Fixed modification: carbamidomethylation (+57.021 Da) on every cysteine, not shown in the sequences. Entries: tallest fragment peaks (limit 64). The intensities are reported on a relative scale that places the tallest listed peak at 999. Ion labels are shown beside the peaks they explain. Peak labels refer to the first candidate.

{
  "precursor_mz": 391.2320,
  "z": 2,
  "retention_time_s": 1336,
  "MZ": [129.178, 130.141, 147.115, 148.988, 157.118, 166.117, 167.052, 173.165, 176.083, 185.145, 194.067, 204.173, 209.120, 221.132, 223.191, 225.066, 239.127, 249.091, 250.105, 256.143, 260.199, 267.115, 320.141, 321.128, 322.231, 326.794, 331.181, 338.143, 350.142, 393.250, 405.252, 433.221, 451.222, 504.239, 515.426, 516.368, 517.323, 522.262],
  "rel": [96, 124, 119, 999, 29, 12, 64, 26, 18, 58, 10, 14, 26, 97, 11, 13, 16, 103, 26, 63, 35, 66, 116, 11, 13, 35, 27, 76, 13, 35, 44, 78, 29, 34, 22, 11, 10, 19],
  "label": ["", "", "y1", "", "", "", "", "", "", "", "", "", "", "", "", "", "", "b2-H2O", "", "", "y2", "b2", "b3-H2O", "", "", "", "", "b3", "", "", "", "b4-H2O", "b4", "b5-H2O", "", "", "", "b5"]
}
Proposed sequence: EHALAIK - 99%
Elemental formula: C35H60N10O10 | Calculated mass: 780.4494 Da | Mass error: +0.1 ppm | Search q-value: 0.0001 | Species: Mycolicibacterium smegmatis | Neutral mass: 780.449 Da | Stretches of unproven order: E1-H2

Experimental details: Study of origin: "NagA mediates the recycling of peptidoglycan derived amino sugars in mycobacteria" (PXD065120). The biological source of the sample is Mycolicibacterium smegmatis. Sample conditions: material: whole cells; medium: Middlebrook 7H9; time: mid-exponential phase (OD600 0.8); genotype: nagA deletion mutant. Protease used: trypsin. Data acquired on Orbitrap Fusion.